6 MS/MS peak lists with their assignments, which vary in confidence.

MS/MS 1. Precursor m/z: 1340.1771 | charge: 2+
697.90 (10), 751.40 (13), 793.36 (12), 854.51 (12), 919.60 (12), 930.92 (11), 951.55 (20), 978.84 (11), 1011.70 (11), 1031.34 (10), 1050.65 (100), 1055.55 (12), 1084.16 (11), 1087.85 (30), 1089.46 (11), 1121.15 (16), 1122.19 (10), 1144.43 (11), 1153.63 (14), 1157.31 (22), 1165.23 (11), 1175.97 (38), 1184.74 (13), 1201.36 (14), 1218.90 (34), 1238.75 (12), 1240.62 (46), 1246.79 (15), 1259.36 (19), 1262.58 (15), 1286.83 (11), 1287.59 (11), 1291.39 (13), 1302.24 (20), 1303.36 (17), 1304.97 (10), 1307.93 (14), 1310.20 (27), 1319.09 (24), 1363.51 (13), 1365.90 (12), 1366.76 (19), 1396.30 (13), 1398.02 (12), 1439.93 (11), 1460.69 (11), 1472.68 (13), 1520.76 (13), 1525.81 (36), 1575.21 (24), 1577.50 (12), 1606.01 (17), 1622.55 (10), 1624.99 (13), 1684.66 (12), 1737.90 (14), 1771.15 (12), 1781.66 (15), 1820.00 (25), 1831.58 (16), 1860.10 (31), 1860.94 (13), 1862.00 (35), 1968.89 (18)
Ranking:
1) EMLMPTDPNATIIM[Oxidation]LATGTGIAPFR with an M+2 precursor	0.15
2) AIATVLFC[Carbamidomethyl]NGKERVC[Carbamidomethyl]HAATLQYR with an M+1 precursor	0.10
Fragment ions (best match): 919.60: y(9), 930.92: y(18)++, 1011.70: b(9)-H2O, 1184.74: b(11)-NH3, 1860.10: y(18), 1860.94: y(18) isotope

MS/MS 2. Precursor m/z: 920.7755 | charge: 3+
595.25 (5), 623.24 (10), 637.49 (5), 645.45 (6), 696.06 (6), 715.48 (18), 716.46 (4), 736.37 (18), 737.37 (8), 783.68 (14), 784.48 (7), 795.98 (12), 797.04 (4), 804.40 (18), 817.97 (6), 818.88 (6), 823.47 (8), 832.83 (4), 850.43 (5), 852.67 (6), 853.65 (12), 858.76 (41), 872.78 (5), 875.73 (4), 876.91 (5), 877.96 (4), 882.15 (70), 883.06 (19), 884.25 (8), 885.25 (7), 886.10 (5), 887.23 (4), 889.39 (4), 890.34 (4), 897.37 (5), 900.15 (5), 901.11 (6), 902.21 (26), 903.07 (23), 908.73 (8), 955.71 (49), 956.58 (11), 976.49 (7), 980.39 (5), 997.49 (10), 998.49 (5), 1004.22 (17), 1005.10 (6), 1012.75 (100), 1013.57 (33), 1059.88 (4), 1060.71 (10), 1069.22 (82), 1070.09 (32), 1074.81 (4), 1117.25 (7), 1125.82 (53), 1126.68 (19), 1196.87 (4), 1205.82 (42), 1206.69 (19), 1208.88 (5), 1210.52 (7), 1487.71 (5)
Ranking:
1) DAYC[Carbamidomethyl]LLNFGDSITTDHISPAGNIHK with an M+1 precursor	0.99
Bond coverage: 11 of 24
Fragment ions: 623.24: b(5), 645.45: y(12)++, 696.06: y(13)++, 736.37: y(7) or b(6), 795.98: y(15)++, 804.40: y(22)+++, 823.47: y(8), 850.43: b(7), 853.65: y(16)++, 858.76: y(23)+++, 882.15: y(17)++, 955.71: y(18)++, 980.39: b(8)-NH3, 997.49: b(8), 998.49: b(8) isotope, 1012.75: y(19)++ or b(18)++, 1069.22: y(20)++, 1125.82: y(21)++, 1205.82: y(22)++

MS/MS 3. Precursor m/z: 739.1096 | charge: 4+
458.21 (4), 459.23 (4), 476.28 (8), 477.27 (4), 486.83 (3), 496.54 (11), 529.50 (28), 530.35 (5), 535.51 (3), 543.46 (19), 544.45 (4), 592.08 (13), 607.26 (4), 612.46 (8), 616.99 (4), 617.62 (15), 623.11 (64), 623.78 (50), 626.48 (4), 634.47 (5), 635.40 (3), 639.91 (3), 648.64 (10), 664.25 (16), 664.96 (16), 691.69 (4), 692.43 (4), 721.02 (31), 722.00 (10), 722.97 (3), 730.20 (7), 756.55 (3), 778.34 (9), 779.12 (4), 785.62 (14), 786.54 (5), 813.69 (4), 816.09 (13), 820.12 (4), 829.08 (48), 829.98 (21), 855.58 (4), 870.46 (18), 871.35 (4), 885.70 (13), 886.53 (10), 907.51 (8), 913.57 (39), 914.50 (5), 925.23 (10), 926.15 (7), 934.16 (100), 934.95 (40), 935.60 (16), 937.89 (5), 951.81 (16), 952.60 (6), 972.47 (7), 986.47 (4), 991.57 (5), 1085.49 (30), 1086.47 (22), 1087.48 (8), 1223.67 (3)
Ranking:
1) VDEYITHNLPLSEINNAFDLM[Oxidation]HHGR with an M+2 precursor	0.98
Bond coverage: 11 of 24
Protein's organism: Ceratopteris richardii
Fragment ions: 486.83: b(8)++, 543.46: b(9)++, 592.08: b(10)++, 623.11: y(16)+++, 648.64: b(11)++, 664.25: y(11)++, 721.02: y(12)++, 756.55: b(13)++, 778.34: y(20)+++, 785.62: y(13)++, 816.09: y(21)+++, 829.08: y(14)++, 885.70: y(15)++, 913.57: y(23)+++, 934.16: y(16)++, 951.81: y(24)+++, 972.47: b(8), 1085.49: b(9), 1086.47: b(9) isotope

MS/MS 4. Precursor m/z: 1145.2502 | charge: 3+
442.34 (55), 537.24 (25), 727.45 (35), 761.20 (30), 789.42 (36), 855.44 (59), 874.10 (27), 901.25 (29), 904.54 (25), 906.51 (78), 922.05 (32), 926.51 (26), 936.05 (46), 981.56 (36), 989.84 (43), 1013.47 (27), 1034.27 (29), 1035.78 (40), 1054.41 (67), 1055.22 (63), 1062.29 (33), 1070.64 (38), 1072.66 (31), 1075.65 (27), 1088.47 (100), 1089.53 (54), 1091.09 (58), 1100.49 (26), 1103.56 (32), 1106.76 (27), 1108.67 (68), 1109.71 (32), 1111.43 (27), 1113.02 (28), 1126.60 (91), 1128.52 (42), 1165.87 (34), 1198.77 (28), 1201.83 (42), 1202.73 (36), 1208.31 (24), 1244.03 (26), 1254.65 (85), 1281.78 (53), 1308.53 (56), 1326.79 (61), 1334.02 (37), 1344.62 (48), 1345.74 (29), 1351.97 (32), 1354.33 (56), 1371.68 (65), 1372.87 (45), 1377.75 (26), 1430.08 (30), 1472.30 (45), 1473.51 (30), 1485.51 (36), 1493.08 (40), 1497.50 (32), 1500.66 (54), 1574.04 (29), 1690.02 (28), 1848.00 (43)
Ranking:
1) DAIQEAVSNADLVFITAGM[Oxidation]GGGTGSGAAPIVAQLSK with an M+1 precursor	0.60
Fragment ions: 727.45: b(7), 855.44: y(8), 926.51: y(9), 1054.41: y(11) or y(23)++, 1103.56: y(24)++, 1198.77: y(13), 1244.03: y(27)-H2O++, 1430.08: y(31)-H2O++ or y(31)-NH3++

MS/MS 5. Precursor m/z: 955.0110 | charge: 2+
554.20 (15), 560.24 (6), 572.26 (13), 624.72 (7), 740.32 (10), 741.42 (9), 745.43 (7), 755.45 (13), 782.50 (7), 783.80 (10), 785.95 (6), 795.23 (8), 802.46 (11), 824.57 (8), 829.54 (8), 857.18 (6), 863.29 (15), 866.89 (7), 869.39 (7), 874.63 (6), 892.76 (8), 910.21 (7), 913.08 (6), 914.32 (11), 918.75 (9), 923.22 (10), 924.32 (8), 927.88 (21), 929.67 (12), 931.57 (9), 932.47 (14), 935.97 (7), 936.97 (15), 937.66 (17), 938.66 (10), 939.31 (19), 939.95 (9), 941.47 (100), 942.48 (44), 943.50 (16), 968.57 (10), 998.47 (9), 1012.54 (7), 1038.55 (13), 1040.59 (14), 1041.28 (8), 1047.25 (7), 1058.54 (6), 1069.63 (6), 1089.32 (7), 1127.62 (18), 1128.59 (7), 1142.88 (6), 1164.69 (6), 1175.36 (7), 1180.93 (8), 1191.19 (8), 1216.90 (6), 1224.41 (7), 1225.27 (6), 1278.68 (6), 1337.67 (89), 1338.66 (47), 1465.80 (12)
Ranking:
1) GAVDTGAPLSVPVGQNTLGR	0.90
Precursor mass error: +0.5 ppm
Bond coverage: 7 of 19
Fragment ions: 554.20: b(7)-H2O, 560.24: y(5), 572.26: b(7), 745.43: y(7), 782.50: b(9), 869.39: b(10), 941.47: y(9), 942.48: y(9) isotope, 968.57: b(11), 1040.59: y(10), 1127.62: y(11), 1128.59: y(11) isotope, 1164.69: b(13), 1337.67: y(13), 1338.66: y(13) isotope, 1465.80: y(15)

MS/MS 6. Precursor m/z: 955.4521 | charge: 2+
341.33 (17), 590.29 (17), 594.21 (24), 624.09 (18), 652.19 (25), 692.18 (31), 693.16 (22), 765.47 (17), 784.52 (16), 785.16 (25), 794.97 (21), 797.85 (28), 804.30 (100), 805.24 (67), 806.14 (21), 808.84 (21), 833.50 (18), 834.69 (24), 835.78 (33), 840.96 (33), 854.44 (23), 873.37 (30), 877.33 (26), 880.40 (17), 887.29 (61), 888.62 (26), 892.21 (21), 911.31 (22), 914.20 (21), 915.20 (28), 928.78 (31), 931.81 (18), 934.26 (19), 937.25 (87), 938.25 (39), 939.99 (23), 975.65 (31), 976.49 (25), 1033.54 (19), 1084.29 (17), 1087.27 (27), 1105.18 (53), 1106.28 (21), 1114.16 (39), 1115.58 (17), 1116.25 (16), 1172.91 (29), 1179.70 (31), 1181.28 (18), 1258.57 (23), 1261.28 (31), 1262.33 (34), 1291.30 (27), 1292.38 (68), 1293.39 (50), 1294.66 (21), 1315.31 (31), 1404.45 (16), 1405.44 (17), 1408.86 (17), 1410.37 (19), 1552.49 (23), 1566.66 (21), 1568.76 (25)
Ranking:
1) DQIGSFFYFPSLGM[Oxidation]QR with an M+1 precursor	0.45
Fragment ions: 794.97: b(7), 804.30: y(7), 805.24: y(7) isotope, 934.26: y(8)-NH3, 1087.27: b(9)-H2O, 1105.18: b(9), 1106.28: b(9) isotope, 1114.16: y(9), 1261.28: y(10), 1552.49: y(13)

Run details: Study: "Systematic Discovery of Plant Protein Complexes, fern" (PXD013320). The sample was obtained from Ceratopteris richardii. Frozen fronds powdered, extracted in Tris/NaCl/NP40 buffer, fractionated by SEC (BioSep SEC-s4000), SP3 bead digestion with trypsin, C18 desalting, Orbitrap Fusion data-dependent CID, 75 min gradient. Digestion protease: trypsin. Acquisition was done on Orbitrap Fusion. MS2 resolution: low (0.5 m/z tolerance).